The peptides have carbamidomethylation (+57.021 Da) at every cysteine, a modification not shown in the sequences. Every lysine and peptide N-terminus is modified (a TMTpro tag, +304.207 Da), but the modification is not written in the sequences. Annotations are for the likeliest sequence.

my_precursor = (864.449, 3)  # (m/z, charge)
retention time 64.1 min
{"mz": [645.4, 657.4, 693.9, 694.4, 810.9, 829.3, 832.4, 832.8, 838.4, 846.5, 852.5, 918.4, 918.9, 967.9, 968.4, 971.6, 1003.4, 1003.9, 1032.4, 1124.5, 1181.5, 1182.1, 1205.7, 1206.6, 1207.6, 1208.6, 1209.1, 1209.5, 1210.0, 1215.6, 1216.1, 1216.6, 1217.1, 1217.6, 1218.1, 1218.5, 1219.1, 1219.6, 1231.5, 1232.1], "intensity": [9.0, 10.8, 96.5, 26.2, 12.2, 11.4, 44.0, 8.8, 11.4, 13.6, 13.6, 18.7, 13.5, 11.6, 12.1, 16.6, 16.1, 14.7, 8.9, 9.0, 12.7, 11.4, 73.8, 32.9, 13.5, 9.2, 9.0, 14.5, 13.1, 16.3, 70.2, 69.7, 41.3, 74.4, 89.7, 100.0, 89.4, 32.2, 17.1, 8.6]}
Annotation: b11^2+ (693.9); y11 (1205.7); y11 13C (1206.6); b15^2+ (918.4); y9 (971.6); b17^2+ (1003.4); b21^2+ (1209.5); y8-H2O or b14-H2O^2+ (852.5); b13^2+ (810.9); b16^2+ (968.4); y6 (657.4); b19^2+ (1124.5)
First choice: VERPGPGGCGDYATNVALQVAR - very likely
Formula: C104[13C]7H180N32[15N]2O35S
Monoisotopic mass: 2590.3247 Da
Explained intensity: 28%
Cleavages seen: 7 of 21
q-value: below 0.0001

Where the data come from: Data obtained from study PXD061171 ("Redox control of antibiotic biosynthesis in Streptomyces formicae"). Source organism: Streptomyces formicae. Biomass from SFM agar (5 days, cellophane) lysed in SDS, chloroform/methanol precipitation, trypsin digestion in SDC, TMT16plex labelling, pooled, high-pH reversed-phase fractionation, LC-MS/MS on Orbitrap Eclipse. The sample: material: whole-cell biomass; medium: SFM agar; time: 5 days growth. The sample was digested using trypsin. Spectra were recorded on Orbitrap Eclipse using CID fragmentation. Expect fragment mass errors of up to 0.5 m/z.